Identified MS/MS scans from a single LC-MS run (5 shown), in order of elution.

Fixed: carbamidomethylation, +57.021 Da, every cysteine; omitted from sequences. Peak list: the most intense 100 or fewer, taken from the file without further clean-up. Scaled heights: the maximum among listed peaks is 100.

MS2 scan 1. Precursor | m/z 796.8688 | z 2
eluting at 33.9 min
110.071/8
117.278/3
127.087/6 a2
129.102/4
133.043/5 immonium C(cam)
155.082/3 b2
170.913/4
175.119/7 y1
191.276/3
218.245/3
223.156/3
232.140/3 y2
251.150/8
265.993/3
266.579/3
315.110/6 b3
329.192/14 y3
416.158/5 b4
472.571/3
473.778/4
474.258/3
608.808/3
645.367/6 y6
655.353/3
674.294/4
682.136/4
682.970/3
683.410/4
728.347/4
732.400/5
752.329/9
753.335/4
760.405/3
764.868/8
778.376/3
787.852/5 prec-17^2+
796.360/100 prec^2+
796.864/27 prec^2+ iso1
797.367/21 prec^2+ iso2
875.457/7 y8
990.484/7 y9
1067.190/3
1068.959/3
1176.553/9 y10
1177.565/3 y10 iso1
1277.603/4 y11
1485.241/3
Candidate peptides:
1. GPCTWDTETSKPGR picked at isotope +1 (0.90)
Calculated monoisotopic mass: 1590.7097 Da
Residues whose order the peaks leave open: G1-P2, T7-E8, T9-K11

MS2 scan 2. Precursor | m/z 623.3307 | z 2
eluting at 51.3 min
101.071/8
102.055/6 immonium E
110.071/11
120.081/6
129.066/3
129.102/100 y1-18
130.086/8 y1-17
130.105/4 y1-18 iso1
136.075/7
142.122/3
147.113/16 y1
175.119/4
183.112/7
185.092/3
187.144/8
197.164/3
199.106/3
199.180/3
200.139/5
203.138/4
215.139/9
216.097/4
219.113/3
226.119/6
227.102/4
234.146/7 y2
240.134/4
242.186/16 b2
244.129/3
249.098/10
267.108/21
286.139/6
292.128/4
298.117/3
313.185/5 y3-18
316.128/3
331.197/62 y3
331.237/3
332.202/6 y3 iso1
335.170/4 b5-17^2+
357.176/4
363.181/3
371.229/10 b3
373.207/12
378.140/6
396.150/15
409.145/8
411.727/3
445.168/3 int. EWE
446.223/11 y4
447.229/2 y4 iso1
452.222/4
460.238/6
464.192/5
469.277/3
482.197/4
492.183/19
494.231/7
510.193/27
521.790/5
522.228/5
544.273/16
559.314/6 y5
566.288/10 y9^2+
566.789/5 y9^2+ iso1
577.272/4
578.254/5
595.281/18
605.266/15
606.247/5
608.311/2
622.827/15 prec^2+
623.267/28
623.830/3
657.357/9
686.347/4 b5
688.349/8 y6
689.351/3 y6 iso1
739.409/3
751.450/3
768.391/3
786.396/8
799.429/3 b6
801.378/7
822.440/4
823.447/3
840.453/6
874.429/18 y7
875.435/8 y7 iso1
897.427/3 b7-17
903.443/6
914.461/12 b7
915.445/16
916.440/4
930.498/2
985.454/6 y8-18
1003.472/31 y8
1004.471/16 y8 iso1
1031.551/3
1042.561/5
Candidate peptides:
1. LKEWEIDPSK picked at isotope +1 (0.99)
Calculated monoisotopic mass: 1243.6449 Da
Residues whose order the peaks leave open: none

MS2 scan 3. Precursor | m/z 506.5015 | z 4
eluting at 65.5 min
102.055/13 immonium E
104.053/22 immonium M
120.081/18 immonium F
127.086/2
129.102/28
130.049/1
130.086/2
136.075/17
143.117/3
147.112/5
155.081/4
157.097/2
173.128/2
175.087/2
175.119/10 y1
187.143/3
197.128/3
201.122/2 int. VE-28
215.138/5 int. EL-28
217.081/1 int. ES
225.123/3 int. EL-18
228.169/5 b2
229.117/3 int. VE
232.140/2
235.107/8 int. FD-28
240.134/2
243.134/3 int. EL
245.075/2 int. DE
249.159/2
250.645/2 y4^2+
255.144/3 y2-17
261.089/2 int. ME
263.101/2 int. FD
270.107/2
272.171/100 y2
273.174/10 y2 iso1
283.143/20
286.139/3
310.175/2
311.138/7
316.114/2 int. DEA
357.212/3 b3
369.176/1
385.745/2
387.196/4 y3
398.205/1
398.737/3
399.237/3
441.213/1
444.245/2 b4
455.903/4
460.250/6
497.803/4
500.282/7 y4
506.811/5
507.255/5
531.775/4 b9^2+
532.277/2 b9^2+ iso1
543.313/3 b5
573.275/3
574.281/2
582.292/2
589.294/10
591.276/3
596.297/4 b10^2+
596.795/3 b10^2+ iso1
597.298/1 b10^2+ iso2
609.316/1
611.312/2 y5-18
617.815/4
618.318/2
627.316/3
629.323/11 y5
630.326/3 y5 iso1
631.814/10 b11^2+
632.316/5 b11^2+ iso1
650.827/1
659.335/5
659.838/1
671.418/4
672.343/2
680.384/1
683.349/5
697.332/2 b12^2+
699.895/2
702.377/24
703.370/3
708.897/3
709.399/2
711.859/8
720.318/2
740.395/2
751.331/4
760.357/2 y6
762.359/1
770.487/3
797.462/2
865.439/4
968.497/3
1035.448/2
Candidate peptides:
1. VKESVEKFDEAMELDPR picked at isotope +1 (0.99)
Calculated monoisotopic mass: 2020.9776 Da
Residues whose order the peaks leave open: V1-K2, E6-D9

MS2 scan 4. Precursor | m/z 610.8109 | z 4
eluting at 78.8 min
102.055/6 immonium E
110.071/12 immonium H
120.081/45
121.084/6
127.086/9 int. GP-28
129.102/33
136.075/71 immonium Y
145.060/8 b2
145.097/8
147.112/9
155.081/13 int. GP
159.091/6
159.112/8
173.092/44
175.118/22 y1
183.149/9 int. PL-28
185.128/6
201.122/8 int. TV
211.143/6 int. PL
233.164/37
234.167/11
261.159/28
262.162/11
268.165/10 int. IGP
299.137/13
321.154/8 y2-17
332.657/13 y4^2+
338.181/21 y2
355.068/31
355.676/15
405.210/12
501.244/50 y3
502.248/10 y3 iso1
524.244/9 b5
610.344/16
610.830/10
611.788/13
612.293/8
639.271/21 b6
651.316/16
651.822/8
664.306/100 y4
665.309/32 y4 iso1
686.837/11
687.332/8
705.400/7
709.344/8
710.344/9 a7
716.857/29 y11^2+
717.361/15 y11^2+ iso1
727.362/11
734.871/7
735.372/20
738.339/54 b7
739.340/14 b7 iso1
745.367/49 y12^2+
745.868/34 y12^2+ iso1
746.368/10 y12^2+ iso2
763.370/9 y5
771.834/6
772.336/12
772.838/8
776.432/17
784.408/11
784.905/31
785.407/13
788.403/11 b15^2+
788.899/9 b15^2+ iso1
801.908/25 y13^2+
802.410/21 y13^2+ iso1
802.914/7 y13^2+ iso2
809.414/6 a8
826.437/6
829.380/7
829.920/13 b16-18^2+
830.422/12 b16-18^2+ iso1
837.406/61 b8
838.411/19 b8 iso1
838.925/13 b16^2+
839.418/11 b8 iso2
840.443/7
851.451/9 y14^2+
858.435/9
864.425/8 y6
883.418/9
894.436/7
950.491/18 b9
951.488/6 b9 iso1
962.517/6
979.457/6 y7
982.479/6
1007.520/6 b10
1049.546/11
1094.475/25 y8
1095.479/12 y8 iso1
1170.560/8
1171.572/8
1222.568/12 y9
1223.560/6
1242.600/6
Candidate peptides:
1. SGEIHDVVIGPLKDDTVYYYR picked at isotope +1 (0.99)
Calculated monoisotopic mass: 2438.2118 Da
Residues whose order the peaks leave open: S1-G2, E3-H5, P11-L12

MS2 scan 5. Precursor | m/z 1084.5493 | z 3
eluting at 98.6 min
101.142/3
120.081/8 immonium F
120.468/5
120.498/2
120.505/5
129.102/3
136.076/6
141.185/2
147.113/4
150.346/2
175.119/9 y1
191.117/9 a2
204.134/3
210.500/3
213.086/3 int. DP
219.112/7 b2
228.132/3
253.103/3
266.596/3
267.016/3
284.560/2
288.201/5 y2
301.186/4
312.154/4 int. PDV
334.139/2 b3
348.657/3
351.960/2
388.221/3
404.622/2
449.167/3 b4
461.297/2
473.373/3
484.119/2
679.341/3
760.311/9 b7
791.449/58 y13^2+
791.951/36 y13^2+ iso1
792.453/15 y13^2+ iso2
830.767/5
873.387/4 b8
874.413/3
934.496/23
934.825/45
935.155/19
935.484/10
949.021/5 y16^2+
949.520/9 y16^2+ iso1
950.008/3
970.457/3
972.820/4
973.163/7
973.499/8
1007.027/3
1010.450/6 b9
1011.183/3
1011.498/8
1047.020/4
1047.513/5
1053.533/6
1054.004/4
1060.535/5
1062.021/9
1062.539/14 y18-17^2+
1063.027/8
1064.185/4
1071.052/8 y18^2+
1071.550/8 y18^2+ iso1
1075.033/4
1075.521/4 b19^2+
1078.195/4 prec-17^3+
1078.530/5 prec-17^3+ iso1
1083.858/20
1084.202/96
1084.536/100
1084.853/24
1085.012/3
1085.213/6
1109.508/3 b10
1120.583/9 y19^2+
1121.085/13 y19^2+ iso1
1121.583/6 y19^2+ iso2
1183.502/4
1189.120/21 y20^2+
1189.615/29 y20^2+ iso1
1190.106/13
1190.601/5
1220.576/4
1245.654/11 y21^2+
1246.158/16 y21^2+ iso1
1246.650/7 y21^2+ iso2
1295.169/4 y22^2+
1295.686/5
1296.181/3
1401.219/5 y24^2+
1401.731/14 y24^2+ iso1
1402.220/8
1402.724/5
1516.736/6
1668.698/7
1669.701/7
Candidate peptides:
1. AFDDPDVIHVEDTVDPIRDLEVITQELR picked at isotope +2 (0.90)
Calculated monoisotopic mass: 3248.6201 Da
Residues whose order the peaks leave open: A1-F2, P5-D6, E11-D12, T13-D15, P16-D19, L20-E26

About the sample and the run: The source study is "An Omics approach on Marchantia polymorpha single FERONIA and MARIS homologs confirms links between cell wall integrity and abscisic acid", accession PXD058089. The origin of the sample is Marchantia polymorpha. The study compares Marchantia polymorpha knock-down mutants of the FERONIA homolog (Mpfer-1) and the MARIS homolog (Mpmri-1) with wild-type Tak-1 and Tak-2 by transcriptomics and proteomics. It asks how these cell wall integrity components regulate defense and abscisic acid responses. Recorded for this sample: run type: fraction series; material: thallus with rhizoids; pooled conditions: Tak-1, Tak-2, Mpfer-1, Mpmri-1; extract: strong cation exchange fractionation; fraction: SCX fraction 8. Digested with trypsin. Fragmentation by HCD; spectra measured on Q Exactive Plus.